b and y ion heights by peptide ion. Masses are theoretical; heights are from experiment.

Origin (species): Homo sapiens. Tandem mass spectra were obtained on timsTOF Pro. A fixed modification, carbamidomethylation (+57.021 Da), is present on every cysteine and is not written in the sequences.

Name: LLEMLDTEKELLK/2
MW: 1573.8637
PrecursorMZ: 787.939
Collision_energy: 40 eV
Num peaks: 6
356.218 999 b3
487.258 474 b4
502.324 383 y4
860.509 696 y7
975.536 101 y8
1088.620 101 y9

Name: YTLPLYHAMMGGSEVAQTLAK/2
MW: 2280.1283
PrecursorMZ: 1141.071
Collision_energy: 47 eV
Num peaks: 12
265.118 685 b2
432.282 942 y4
560.340 671 y5
588.339 300 b5
631.377 371 y6
730.446 999 y7
751.403 685 b6
888.461 799 b7
959.499 157 b8
1060.563 585 y11
1191.604 143 y12
1322.644 542 y13

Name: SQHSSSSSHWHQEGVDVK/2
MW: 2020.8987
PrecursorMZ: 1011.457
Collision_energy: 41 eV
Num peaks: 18
246.181 682 y2
353.157 967 b3
361.208 951 y3
440.189 872 b4
517.298 159 y5
527.221 365 b5
614.253 793 b6
646.341 824 y6
701.285 729 b7
774.399 174 y7
911.458 999 y8
925.376 159 b9
1097.537 840 y9
1248.514 396 b11
1321.628 412 y11
1408.660 190 y12
1505.615 619 b13
1582.724 174 y14

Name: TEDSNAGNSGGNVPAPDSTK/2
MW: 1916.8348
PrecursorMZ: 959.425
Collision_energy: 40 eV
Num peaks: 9
547.272 672 y5
618.237 999 b6
618.309 960 y6
715.362 423 y7
814.430 711 y8
933.354 519 b10
1243.591 230 y13
1300.613 960 y14
1371.650 192 y15

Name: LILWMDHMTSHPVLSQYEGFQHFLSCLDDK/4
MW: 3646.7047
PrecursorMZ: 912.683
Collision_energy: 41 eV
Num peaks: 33
227.175 425 b2
262.140 291 y2
340.259 416 b3
377.167 466 y3
490.251 208 y4
526.339 358 b4
567.766 291 y9++
650.281 175 y5
683.326 524 b11++
705.330 83 y11++
733.840 350 y12++
737.313 999 y6
781.386 791 b13++
837.928 491 b14++
850.398 241 y7
879.893 475 y14++
881.444 208 b15++
909.465 175 b7
945.474 408 b16++
987.439 275 y16++
997.466 208 y8
1027.005 191 b17++
1040.506 225 b8
1043.981 283 y17++
1091.527 733 b18++
1120.037 400 b19++
1134.525 441 y9
1141.553 108 b9
1142.041 191 y19++
1228.585 225 b10
1257.601 391 b21++
1466.673 92 y12
1561.694 92 y26++

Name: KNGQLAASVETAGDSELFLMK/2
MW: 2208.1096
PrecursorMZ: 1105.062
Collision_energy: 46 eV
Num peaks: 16
391.237 760 y3
428.225 895 b4
538.306 581 y4
541.309 403 b5
612.346 701 b6
651.390 373 y5
683.383 954 b7
770.416 149 b8
867.464 820 y7
869.484 671 b9
998.527 462 b10
1110.550 656 y10
1170.611 328 b12
1211.598 999 y11
1340.640 701 y12
1668.815 194 y16

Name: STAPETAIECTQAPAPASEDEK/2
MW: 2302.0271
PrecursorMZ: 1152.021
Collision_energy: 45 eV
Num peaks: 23
276.155 472 y2
391.182 641 y3
486.219 283 b5
520.225 162 y4
587.267 405 b6
607.257 439 y5
658.304 351 b7
678.294 439 y6
771.388 304 b8
775.347 999 y7
846.384 162 y8
900.431 155 b9
943.437 257 y9
1014.474 412 y10
1060.462 142 b10
1142.532 74 y11
1161.509 67 b11
1243.580 67 y12
1289.568 67 b12
1360.605 432 b13
1403.611 263 y13
1528.695 155 b15
1532.653 67 y14